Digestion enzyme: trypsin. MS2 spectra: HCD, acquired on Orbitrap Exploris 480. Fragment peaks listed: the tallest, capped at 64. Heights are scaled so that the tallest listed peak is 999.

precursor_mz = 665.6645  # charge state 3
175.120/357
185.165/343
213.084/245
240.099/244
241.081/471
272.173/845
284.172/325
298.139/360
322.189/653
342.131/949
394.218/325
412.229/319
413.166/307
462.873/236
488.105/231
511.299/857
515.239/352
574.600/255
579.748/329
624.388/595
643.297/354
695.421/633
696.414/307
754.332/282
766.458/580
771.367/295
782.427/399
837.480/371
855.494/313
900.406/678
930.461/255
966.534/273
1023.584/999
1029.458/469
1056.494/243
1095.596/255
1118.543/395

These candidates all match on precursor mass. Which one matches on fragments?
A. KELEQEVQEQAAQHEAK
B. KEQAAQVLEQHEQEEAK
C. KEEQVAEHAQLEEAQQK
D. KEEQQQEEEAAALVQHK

D

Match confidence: 0.99
Interpreted peaks:
mz,ion
284.172,y2
394.218,y3-H2O
412.229,y3
511.299,y4
515.239,b4
579.748,b9^2+
624.388,y5
643.297,b5
695.421,y6
754.332,b6-NH3
766.458,y7
771.367,b6
837.480,y8
900.406,b7
966.534,y9
1029.458,b8
1095.596,y10